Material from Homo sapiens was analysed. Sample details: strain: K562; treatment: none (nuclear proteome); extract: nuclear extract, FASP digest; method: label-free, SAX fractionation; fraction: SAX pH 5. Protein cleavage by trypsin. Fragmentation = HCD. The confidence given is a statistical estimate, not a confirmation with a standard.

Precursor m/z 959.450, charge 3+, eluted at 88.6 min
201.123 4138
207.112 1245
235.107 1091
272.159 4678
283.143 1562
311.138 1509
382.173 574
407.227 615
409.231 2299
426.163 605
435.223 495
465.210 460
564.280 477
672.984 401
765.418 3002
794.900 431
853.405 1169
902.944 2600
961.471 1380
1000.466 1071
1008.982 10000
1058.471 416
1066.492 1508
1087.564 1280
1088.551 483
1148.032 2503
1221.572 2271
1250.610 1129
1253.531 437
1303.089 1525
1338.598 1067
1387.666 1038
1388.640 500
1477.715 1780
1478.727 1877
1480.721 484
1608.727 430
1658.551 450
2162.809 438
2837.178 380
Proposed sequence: TVAYFYDPDVGNFHYGAGHPMKPHR
Estimated confidence: 99%
Calculated monoisotopic mass: 2875.3289 Da; Bonds covered: 13 of 24; Protein: Histone deacetylase 3 (HDAC3, O15379); Residues: 4-28; Species: Homo sapiens
Interpreted peaks:
201.123 4138 b2
207.112 1245 internal AY-CO
235.107 1091 internal AY
272.159 4678 b3
283.143 1562 internal YF-CO
311.138 1509 internal YF
382.173 574 internal AYF
407.227 615 a4
409.231 2299 y3
426.163 605 internal FYD
435.223 495 b4
465.210 460 none
564.280 477 b5-H2O
672.984 401 none
765.418 3002 y6
794.900 431 none
853.405 1169 y15 2+
902.944 2600 y16 2+
961.471 1380 none
1000.466 1071 y18-NH3 2+
1008.982 10000 y18 2+
1058.471 416 none
1066.492 1508 y19 2+
1087.564 1280 y10
1088.551 483 none
1148.032 2503 y20 2+
1221.572 2271 y21 2+
1250.610 1129 y11
1253.531 437 none
1303.089 1525 y22 2+
1338.598 1067 y23 2+
1387.666 1038 y12
1388.640 500 none
1477.715 1780 none
1478.727 1877 none
1480.721 484 none
1608.727 430 b14-H2O
1658.551 450 none
2162.809 438 none
2837.178 380 none